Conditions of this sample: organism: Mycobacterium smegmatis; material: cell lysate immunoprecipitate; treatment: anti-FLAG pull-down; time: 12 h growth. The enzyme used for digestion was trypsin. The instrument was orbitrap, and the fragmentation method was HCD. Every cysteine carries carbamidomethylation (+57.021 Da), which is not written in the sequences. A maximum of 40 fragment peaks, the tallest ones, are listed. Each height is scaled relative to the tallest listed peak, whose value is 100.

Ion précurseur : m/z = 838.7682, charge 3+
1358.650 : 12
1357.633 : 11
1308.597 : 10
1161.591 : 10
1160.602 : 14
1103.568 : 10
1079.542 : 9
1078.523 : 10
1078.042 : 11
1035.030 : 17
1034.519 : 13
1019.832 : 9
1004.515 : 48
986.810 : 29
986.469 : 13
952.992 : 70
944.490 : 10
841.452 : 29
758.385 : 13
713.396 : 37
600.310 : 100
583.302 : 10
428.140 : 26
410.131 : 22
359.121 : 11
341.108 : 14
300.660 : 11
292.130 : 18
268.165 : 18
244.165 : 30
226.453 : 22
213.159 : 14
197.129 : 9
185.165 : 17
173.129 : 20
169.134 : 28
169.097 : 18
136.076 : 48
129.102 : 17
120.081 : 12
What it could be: {"LVMATQNPIEQEGVYQLPEAQR": 0.90}
Elemental formula: C109H176N30O36S
Mass error: +9.7 ppm
Backbone bonds with an ion: 7 of 21
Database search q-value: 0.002
What each peak is: imm Y (136.076) | a_2 (185.165) | b_2 (213.159) | int(YQ) (292.130) | y_5²⁺ (300.660) | y_5 (600.310) | y_6 (713.396) | b_7 (758.385) | y_7 (841.452) | y_8 (1004.515) | y_10 (1160.602)